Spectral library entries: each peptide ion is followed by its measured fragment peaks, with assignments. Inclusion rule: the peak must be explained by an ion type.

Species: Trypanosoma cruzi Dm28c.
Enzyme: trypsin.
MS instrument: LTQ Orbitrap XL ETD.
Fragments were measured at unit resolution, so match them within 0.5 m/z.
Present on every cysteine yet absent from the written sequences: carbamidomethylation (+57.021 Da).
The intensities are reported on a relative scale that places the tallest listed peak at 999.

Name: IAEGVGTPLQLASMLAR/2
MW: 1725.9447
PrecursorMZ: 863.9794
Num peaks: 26
353.2 40 b4-H2O
359.3 35 y3
442.3 69 a5
452.3 38 b5-H2O
470.2 55 b5
490.3 41 y4
577.3 118 y5
600.4 51 a7
610.3 164 b7-H2O
628.4 50 b7
648.4 190 y6
649.5 50 y6 iso1
761.5 133 y7
763.0 196 y15-H2O^2
820.5 113 b9-H2O
889.5 102 y8
890.5 34 y8 iso1
1061.7 43 b11-H2O
1099.6 999 y10
1100.6 504 y10 iso1
1200.7 149 y11
1201.7 97 y11 iso1
1239.7 181 y12-H2O
1240.8 118 y12-H2O iso1
1257.6 509 y12
1258.6 223 y12 iso1
Probability: 99%

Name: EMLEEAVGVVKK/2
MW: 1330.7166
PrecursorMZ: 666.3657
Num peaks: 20
243.0 195 b2-H2O
356.2 257 b3-H2O
374.2 262 y3 or b3
415.2 199 y8^2
485.2 215 b4-H2O
530.3 981 y5
531.3 286 y5 iso1
536.4 595 y10^2
629.4 800 y6
632.2 175 b5
700.5 820 y7
701.5 290 y7 iso1
784.3 180 b7-H2O
829.4 999 y8
830.5 315 y8 iso1
940.4 207 b9-H2O
958.5 634 y9
959.5 285 y9 iso1
1071.7 353 y10
1072.6 183 y10 iso1
Probability: 99%

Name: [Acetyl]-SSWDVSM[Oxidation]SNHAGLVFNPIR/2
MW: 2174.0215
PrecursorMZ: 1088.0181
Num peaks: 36
482.3 204 y4-NH3
499.3 184 y4
518.2 145 b4
617.2 147 b5
646.4 481 y5
647.4 81 y5 iso1
745.4 615 y6
746.4 151 y6 iso1
829.4 207 y15^2
858.5 187 y7
859.5 76 y7 iso1
915.5 999 y8
916.5 334 y8 iso1
986.5 848 y9
987.6 375 y9 iso1
1123.6 515 y10
1124.7 279 y10 iso1
1189.4 172 b10
1190.4 105 b10 iso1
1237.6 314 y11
1238.6 115 y11 iso1
1260.5 191 b11
1261.4 118 b11 iso1
1307.7 114 y12-NH3
1317.3 347 b12
1318.3 76 b12 iso1
1324.7 351 y12
1325.7 240 y12 iso1
1430.7 130 b13
1431.6 105 b13 iso1
1529.7 143 b14
1530.7 97 b14 iso1
1558.7 277 y14
1559.7 74 y14 iso1
1790.7 72 b16
1791.7 60 b16 iso1
Probability: 99%

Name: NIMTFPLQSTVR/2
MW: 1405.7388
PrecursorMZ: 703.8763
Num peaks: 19
359.1 69 b3
442.3 72 b4-H2O
460.2 73 b4
461.2 29 b4 iso1
462.2 73 y4
581.4 149 y10-H2O^2
589.2 277 b5-H2O
590.4 284 y5 or y10^2
607.3 77 b5
608.4 27 b5 iso1
800.4 999 y7
801.4 293 y7 iso1
947.5 318 y8
948.5 129 y8 iso1
1048.5 267 y9
1049.5 97 y9 iso1
1161.6 44 y10-H2O
1179.5 250 y10
1180.5 114 y10 iso1
Probability: 99%